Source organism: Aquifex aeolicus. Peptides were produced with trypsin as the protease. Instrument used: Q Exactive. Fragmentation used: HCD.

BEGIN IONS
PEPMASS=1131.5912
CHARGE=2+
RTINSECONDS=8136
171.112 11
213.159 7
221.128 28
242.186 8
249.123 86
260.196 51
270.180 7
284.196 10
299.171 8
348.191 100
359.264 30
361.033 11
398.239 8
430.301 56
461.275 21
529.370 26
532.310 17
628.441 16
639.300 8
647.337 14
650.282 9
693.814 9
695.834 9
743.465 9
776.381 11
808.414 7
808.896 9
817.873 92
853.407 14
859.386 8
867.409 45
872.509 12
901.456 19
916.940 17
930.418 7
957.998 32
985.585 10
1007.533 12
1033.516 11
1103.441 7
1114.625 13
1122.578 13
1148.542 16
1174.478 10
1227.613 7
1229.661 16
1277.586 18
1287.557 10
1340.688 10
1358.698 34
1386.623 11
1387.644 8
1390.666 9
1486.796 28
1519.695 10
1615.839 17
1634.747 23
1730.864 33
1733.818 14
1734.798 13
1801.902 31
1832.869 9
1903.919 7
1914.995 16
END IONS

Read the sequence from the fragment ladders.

Precursor m/z 1131.5912, charge 2+, neutral mass 2261.168 Da.

The y series goes from the C-terminus, and its starting value is water plus a proton (19.018):
y2 260.196: +241.178 = a gap that could be K + L/I
y3 359.264: +99.068 = V
y4 430.301: +71.037 = A
y5 529.370: +99.069 = V
y6 628.441: +99.071 = V
y7 743.465: +115.024 = D
y8 872.509: +129.044 = E
y9 985.585: +113.076 = L/I
y10 1114.625: +129.040 = E
y11 1229.661: +115.036 = D
y12 1358.698: +129.037 = E
y13 1486.796: +128.098 = K
y14 1615.839: +129.043 = E
y15 1730.864: +115.025 = D
y16 1801.902: +71.038 = A
y17 1914.995: +113.093 = L/I
Beyond the last y ion, up to the whole peptide (MH+): 347.18 = a gap, left open

From a start of one proton (1.007), the b ions read from the N-terminal end:
b2 249.123: +248.116 = a gap that could be F + T
b3 348.191: +99.068 = V
b4 461.275: +113.084 = L/I
b5 532.310: +71.035 = A
b6 647.337: +115.027 = D
b7 776.381: +129.044 = E
b9 1033.516: +257.135 = a gap that could be A + W, or E + K, or R + T
b10 1148.542: +115.026 = D
b11 1277.586: +129.044 = E
b12 1390.666: +113.080 = L/I
b14 1634.747: +244.081 = a gap that could be D + E, or M(+15.99) + P
b15 1733.818: +99.071 = V
b16 1832.869: +99.051 = V
b17 1903.919: +71.050 = A
Gap between the last b ion and the whole peptide (MH+, less water): 340.25 = a gap, left open

That gives <gap 248.116>VLADEKEDELEDVVAV<gap 241.178>; these steps do not settle the rest. Each L may be isoleucine.

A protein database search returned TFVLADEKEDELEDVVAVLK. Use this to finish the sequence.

TF accounts for the 248.116 gap (calc. 248.116).
LK accounts for the 241.178 gap (calc. 241.179).
Its calculated mass is 2261.168 Da, and the precursor gives 2261.168.

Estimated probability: 0.99
Annotation: [(348.19, "b3"), (817.87, "b14^2"), (249.12, "b2"), (430.30, "y4"), (260.20, "y2"), (867.41, "b15^2"), (1358.70, "y12"), (1730.86, "y15"), (958.00, "y17^2"), (1801.90, "y16"), (359.26, "y3"), (221.13, "a2"), (1486.80, "y13"), (529.37, "y5"), (1634.75, "b14"), (461.28, "b4"), (901.46, "y16^2"), (1277.59, "b11"), (532.31, "b5"), (916.94, "b16^2"), (1615.84, "y14"), (628.44, "y6"), (1148.54, "b10"), (1229.66, "y11"), (1915.00, "y17"), (1733.82, "b15"), (647.34, "b6"), (1122.58, "prec-H2O^2"), (1114.63, "y10"), (872.51, "y8"), (1007.53, "y18^2"), (1033.52, "b9"), (776.38, "b7"), (171.11, "internal-VA"), (284.20, "internal-VLA"), (985.59, "y9"), (1340.69, "y12-H2O"), (1832.87, "b16"), (695.83, "b12^2"), (1390.67, "b12"), (743.47, "y7"), (639.30, "b11^2"), (242.19, "y2-H2O"), (1903.92, "b17"), (270.18, "internal-VVA"), (808.41, "y14^2"), (213.16, "internal-VL")]